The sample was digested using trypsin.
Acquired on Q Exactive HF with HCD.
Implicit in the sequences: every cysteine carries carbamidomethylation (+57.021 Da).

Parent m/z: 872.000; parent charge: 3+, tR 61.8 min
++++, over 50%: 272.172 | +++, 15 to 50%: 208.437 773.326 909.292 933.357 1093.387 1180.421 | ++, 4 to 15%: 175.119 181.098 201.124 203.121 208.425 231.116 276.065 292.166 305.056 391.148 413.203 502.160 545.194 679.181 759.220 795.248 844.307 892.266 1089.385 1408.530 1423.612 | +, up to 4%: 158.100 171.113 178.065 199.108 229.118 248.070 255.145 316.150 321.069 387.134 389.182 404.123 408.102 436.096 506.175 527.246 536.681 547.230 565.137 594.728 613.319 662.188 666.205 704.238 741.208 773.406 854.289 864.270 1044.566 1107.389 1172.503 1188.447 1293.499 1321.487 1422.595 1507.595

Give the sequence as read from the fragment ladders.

Precursor (3+) at m/z 872.000: neutral mass 2612.978 Da.

y fragments, read from the C-terminus, starting with one water and one proton (19.018):
y1 175.119: +156.101 = R
y2 272.172: +97.053 = P
y4 547.230: +275.058 = maybe C(+57.02) + D; order not shown
y6 773.326: +226.096 = maybe E + P; order not shown
y7 933.357: +160.031 = C(+57.02)
y8 1093.387: +160.030 = C(+57.02)
y9 1180.421: +87.034 = S
y10 1293.499: +113.078 = L/I
y11 1408.530: +115.031 = D
y12 1507.595: +99.065 = V
What remains between the final y ion and the whole peptide (MH+)? 1106.39 = a gap that this step does not resolve

From a start of one proton (1.007), the b ions read from the N-terminal end:
b2 231.116: +230.109 = maybe E + T, or M + V; order not shown
b3 391.148: +160.032 = C(+57.02)
b4 506.175: +115.027 = D
b5 666.205: +160.030 = C(+57.02)
b6 795.248: +129.043 = E
b7 909.292: +114.044 = N
b9 1107.389: +198.097 = maybe P + T; order not shown
b11 1321.487: +214.098 = maybe D + V; order not shown

Combined: (230.109 Da)CDCEN(198.097 Da)VDLSCC(226.096 Da)(275.058 Da)PR. These steps give only the mass of each gap. L is written for L/I.

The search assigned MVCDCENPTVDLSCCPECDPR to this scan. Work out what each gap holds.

MV weighs 230.109, for the gap of 230.109.
PT weighs 198.100, for the gap of 198.097.
PE weighs 226.095, for the gap of 226.096.
C(+57.02)D weighs 275.058, for the gap of 275.058.
Peptide mass: 2612.973 Da (calculated).

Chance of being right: 0.99
Assigned peaks: {"171.113": "int(PT-CO)", "175.119": "y1", "181.098": "int(PT-H2O)", "199.108": "int(PT)", "201.124": "int(TV)", "203.121": "a2", "229.118": "int(DL)", "231.116": "b2", "248.070": "int(SC)", "255.145": "y2-NH3", "272.172": "y2", "276.065": "int(CD)", "316.150": "int(TVD)", "321.069": "int(CC)", "387.134": "int(CPE)", "391.148": "b3", "404.123": "int(CEN)", "408.102": "int(SCC)", "413.203": "int(PTVD)", "436.096": "int(CDC)", "502.160": "int(PECD)", "506.175": "b4", "547.230": "y4", "565.137": "int(CDCE)", "613.319": "int(PTVDLS)", "666.205": "b5", "773.326": "y6", "795.248": "b6", "892.266": "b7-NH3", "909.292": "b7", "933.357": "y7", "1089.385": "b9-H2O", "1093.387": "y8", "1107.389": "b9", "1180.421": "y9", "1188.447": "b10-H2O", "1293.499": "y10", "1321.487": "b11", "1408.530": "y11", "1507.595": "y12"}